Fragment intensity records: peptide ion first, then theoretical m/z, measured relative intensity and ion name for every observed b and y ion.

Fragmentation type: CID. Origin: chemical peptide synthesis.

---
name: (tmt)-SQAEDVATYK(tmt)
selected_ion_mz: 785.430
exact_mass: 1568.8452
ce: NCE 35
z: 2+
data:
  317.202: 7  # b1
  376.276: 21  # y1
  445.261: 14  # b2
  516.298: 10  # b3
  539.339: 22  # y2
  640.387: 26  # y3
  645.341: 21  # b4
  711.424: 37  # y4
  760.367: 100  # b5
  810.492: 70  # y5
  859.436: 27  # b6
  925.519: 22  # y6
  930.473: 24  # b7
  1031.521: 12  # b8
  1054.562: 14  # y7
  1125.599: 17  # y8
  1194.584: 7  # b9
  1253.657: 6  # y9

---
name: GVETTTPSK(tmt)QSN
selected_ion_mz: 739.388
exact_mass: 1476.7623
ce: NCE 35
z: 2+
data:
  286.140: 1  # b3
  348.151: 2  # y3
  387.187: 4  # b4
  445.251: 4  # y6++
  488.235: 3  # b5
  495.775: 3  # y7++
  565.816: 1  # b9++
  589.283: 20  # b6
  596.822: 13  # y9++
  629.846: 11  # b10++
  661.344: 13  # y10++
  673.362: 15  # b11++
  686.336: 2  # b7
  705.409: 3  # y4
  710.878: 1  # y11++
  792.441: 2  # y5
  889.494: 100  # y6
  990.542: 25  # y7
  1091.589: 6  # y8
  1130.625: 6  # b9
  1192.637: 2  # y9

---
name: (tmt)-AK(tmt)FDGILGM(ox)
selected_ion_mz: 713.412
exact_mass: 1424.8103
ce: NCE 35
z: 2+
data:
  301.207: 2  # b1
  336.159: 5  # y3
  460.784: 100  # b4++
  489.295: 9  # b5++
  506.264: 4  # y5
  545.837: 44  # b6++
  602.379: 51  # b7++
  630.889: 47  # b8++
  658.465: 4  # b2
  805.534: 2  # b3
  920.561: 18  # b4
  977.582: 2  # b5
  1090.666: 11  # b6
  1203.750: 5  # b7

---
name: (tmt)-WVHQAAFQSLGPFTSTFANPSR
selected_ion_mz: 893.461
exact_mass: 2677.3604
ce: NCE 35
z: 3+
data:
  326.692: 7  # b3++
  359.204: 17  # y3
  390.721: 17  # b4++
  416.250: 13  # b1
  426.240: 20  # b5++
  461.758: 40  # b6++
  473.247: 20  # y4
  490.743: 6  # y9++
  515.318: 13  # b2
  535.293: 26  # b7++
  544.284: 23  # y5
  564.278: 4  # y10++
  599.322: 86  # b8++
  612.804: 21  # y11++
  641.315: 11  # y12++
  642.838: 70  # b9++
  652.377: 21  # b3
  691.352: 37  # y6
  697.857: 9  # y13++
  699.380: 26  # b10++
  727.891: 93  # b11++
  741.373: 29  # y14++
  776.417: 16  # b12++
  780.435: 26  # b4
  792.400: 23  # y7
  805.402: 10  # y15++
  849.951: 44  # b13++
  851.473: 34  # b5
  878.936: 7  # y16++
  879.432: 39  # y8
  900.475: 6  # b14++
  914.455: 6  # y17++
  922.510: 23  # b6
  943.991: 11  # b15++
  949.973: 9  # y18++
  980.480: 37  # y9
  994.515: 20  # b16++
  1014.003: 11  # y19++
  1068.049: 17  # b17++
  1069.578: 23  # b7
  1082.532: 4  # y20++
  1103.568: 59  # b18++
  1127.548: 7  # y10
  1132.066: 6  # y21++
  1160.589: 79  # b19++
  1197.637: 16  # b8
  1209.116: 7  # b20++
  1224.601: 89  # y11
  1252.632: 16  # b21++
  1281.622: 100  # y12
  1284.669: 10  # b9
  1394.706: 14  # y13
  1397.753: 11  # b10
  1454.774: 17  # b11
  1481.738: 14  # y14
  1609.797: 3  # y15
  1756.865: 1  # y16

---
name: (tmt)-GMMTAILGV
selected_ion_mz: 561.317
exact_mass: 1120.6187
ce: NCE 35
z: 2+
data:
  175.108: 6  # y2
  288.192: 31  # y3
  401.276: 6  # y4
  418.232: 28  # b2
  549.273: 6  # b3
  721.357: 14  # b5
  834.442: 100  # b6
  835.442: 47  # y8
  947.526: 17  # b7
  1004.547: 6  # b8

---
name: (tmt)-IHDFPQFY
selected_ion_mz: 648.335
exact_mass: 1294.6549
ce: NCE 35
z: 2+
data:
  329.150: 7  # y2
  343.254: 2  # b1
  371.708: 4  # b4++
  420.234: 6  # b5++
  457.208: 3  # y3
  480.313: 5  # b2
  484.264: 62  # b6++
  554.261: 67  # y4
  557.798: 61  # b7++
  595.340: 23  # b3
  701.329: 12  # y5
  742.409: 100  # b4
  839.461: 3  # b5
  953.415: 1  # y7
  967.520: 12  # b6

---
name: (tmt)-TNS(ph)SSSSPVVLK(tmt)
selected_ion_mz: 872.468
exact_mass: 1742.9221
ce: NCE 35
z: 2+
data:
  331.218: 9  # b1
  376.276: 78  # y1
  436.294: 2  # y6++
  445.261: 14  # b2
  489.360: 62  # y2
  523.326: 5  # y8++
  588.428: 53  # y3
  612.259: 5  # b3
  687.497: 12  # y4
  699.291: 6  # b4
  707.363: 7  # y11++
  784.549: 100  # y5
  786.323: 21  # b5
  958.613: 30  # y7
  960.387: 7  # b7
  1045.646: 26  # y8
  1057.440: 2  # b8
  1132.677: 78  # y9
  1156.508: 20  # b9
  1255.577: 26  # b10
  1299.676: 4  # y10
  1368.661: 35  # b11
  1413.719: 5  # y11

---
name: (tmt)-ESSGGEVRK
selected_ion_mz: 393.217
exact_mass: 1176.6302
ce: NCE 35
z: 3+
data:
  147.113: 10  # y1
  201.645: 6  # y3++
  266.166: 5  # y4++
  294.677: 70  # y5++
  303.214: 25  # y2
  323.188: 81  # y6++
  359.213: 28  # b1
  402.282: 61  # y3
  410.220: 15  # y8++
  446.245: 27  # b2
  516.270: 100  # b8++
  531.325: 32  # y4
  533.277: 51  # b3
  588.346: 35  # y5
  590.298: 38  # b4
  645.368: 22  # y6
  647.320: 33  # b5
  732.400: 2  # y7
  776.362: 16  # b6
  819.432: 1  # y8

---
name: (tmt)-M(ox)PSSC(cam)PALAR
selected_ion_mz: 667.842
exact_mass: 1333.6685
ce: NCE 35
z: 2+
data:
  359.240: 2  # y3
  377.206: 42  # b1
  479.742: 4  # y9++
  527.330: 8  # y5
  561.290: 2  # b3
  648.322: 3  # b4
  687.361: 4  # y6
  774.393: 5  # y7
  808.353: 9  # b5
  861.425: 2  # y8
  958.477: 100  # y9
  976.443: 5  # b7
  1089.527: 4  # b8
  1160.564: 7  # b9

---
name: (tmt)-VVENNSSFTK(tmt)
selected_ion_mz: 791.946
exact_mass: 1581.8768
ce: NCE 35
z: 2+
data:
  329.239: 74  # b1
  376.276: 53  # y1
  428.307: 49  # b2
  477.323: 36  # y2
  513.775: 2  # y7++
  557.350: 100  # b3
  578.296: 2  # y8++
  624.392: 32  # y3
  627.830: 7  # y9++
  671.393: 28  # b4
  711.424: 44  # y4
  785.435: 21  # b5
  798.456: 20  # y5
  872.468: 21  # b6
  912.499: 26  # y6
  959.500: 13  # b7
  1026.542: 62  # y7
  1106.568: 19  # b8
  1155.584: 56  # y8
  1207.616: 22  # b9
  1254.653: 79  # y9

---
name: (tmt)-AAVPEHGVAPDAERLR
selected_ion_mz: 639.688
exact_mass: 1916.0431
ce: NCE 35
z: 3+
data:
  222.656: 3  # y3++
  288.203: 4  # y2
  301.207: 5  # b1
  322.696: 36  # y5++
  372.244: 10  # b2
  417.737: 24  # b6++
  428.735: 7  # y7++
  444.304: 9  # y3
  446.248: 73  # b7++
  464.254: 7  # y8++
  471.313: 27  # b3
  495.782: 44  # b8++
  513.788: 6  # y9++
  531.301: 53  # b9++
  542.299: 12  # y10++
  568.366: 4  # b4
  573.347: 4  # y4
  579.827: 3  # b10++
  610.828: 100  # y11++
  644.384: 8  # y5
  672.859: 2  # b12++
  675.350: 2  # y12++
  697.408: 47  # b5
  723.876: 11  # y13++
  737.380: 13  # b13++
  759.411: 4  # y6
  773.410: 5  # y14++
  808.929: 10  # y15++
  815.431: 9  # b14++
  834.467: 5  # b6
  856.464: 19  # y7
  871.973: 13  # b15++
  891.489: 2  # b7
  927.501: 9  # y8
  990.557: 2  # b8
  1026.569: 3  # y9
  1061.594: 4  # b9
  1083.591: 4  # y10
  1273.674: 11  # b11